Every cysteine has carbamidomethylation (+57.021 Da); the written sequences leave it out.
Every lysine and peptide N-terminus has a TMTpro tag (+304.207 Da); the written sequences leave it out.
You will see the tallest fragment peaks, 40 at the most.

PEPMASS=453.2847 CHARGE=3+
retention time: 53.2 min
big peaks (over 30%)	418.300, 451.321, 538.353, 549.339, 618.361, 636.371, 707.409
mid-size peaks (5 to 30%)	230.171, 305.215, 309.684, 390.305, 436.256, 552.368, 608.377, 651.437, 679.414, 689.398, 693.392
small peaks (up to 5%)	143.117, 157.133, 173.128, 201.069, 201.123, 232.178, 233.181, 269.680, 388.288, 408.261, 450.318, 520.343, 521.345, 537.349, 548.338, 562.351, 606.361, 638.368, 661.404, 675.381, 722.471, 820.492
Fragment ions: 451.321 -> y1 +K | 538.353 -> y2 +S | 269.680 -> y2^2 | 651.437 -> y3 +I | 722.471 -> y4 +A | 418.300 -> b1 +L | 549.339 -> b2 +M | 636.371 -> b3 +S | 707.409 -> b4 +A | 820.492 -> b5 +I | 520.343 -> y2-H2O | 618.361 -> b3-H2O | 689.398 -> b4-H2O | 390.305 -> a1 | 521.345 -> a2 | 608.377 -> a3 | 679.414 -> a4 | 173.128 -> internal-IS-CO | 201.123 -> internal-IS | 305.215 -> intact tag
Best candidate: LMSAISK, very strong
Modifications: only the fixed ones | Chemical formula: C48[13C]14H110N10[15N]4O16S | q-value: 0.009 | Species: Homo sapiens | Order not shown by the fragments: none

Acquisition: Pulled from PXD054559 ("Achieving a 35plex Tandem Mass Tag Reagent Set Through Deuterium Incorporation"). The sample comes from Homo sapiens. Recorded for this sample: material: cells. The protease here was trypsin. Method used for fragmentation: HCD.